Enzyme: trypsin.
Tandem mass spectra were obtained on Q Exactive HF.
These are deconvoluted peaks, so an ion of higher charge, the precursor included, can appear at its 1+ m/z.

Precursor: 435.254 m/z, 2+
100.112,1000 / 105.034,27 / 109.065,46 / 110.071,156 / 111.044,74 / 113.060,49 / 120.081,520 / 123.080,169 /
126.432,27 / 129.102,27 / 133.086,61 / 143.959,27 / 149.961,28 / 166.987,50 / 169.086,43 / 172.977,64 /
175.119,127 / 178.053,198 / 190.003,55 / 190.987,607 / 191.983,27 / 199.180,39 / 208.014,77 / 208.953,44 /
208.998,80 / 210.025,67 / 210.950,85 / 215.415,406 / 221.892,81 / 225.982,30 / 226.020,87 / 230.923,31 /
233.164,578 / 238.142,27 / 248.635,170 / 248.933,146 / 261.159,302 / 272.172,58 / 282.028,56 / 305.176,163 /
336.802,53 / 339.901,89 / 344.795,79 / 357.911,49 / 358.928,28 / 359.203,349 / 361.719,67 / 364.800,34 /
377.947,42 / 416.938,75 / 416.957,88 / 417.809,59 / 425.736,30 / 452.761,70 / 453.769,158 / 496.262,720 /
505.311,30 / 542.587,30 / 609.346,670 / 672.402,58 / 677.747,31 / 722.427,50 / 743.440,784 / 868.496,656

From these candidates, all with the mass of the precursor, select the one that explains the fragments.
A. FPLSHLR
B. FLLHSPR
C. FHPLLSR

Choice B (FLLHSPR).

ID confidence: 0.99
Ions assigned: [(110.071, "imm H"), (120.081, "imm F"), (175.119, "y1"), (233.164, "a2"), (248.635, "y4++"), (261.159, "b2"), (272.172, "y2"), (305.176, "y5++"), (359.203, "y3"), (361.719, "y6++"), (496.262, "y4"), (609.346, "y5"), (722.427, "y6")]